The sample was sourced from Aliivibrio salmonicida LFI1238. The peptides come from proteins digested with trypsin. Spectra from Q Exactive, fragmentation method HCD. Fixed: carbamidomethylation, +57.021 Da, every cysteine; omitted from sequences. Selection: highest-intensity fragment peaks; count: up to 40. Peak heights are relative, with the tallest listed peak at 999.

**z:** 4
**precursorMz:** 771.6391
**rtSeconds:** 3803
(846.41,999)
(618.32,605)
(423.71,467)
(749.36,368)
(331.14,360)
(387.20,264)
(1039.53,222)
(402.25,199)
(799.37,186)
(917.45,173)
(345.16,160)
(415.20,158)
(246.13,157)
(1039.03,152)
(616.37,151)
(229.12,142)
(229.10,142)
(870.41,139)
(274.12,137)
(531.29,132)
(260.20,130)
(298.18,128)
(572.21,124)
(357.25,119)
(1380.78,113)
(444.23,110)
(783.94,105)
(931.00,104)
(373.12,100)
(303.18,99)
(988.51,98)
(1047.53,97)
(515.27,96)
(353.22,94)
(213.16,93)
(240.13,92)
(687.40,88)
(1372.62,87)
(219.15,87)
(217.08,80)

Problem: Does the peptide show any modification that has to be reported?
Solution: No.

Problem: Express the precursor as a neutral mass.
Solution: The value is 3082.527 Da, the product of (m/z − 1.00728) and 4.

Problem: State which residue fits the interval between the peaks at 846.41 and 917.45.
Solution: A gap of 71.04 fits alanine (A), residue mass 71.04.

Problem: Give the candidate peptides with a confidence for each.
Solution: AVCIAYETVTDYMGRLPLLAPMSEVAGR (0.99)

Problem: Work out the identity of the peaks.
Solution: 217.08 (internal TD) | 229.10 (internal PM) | 229.12 (internal EV) | 246.13 (internal CI-CO) | 274.12 (internal CI) | 303.18 (y3) | 331.14 (b3) | 345.16 (internal CIA) | 402.25 (y4) | 415.20 (y8-NH3++) | 423.71 (y8++) | 444.23 (b4) | 515.27 (b5) | 531.29 (y5) | 618.32 (y6) | 749.36 (y7) | 783.94 (y15++) | 846.41 (y8) | 917.45 (y9) | 931.00 (y17++) | 988.51 (y18++) | 1039.03 (y19++) | 1039.53 (y19++ iso1)

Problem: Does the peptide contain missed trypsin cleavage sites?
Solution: 1 skipped, after R15.

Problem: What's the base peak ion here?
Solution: That's y8 at m/z 846.41, in other words the last 8 residues (PMSEVAGR), charge 1+.

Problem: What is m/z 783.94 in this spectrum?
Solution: You are looking at y15++ at m/z 783.94, which corresponds to the last 15 residues (GRLPLLAPMSEVAGR), charge 2+.

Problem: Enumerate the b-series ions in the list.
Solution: b3, b4 and b5.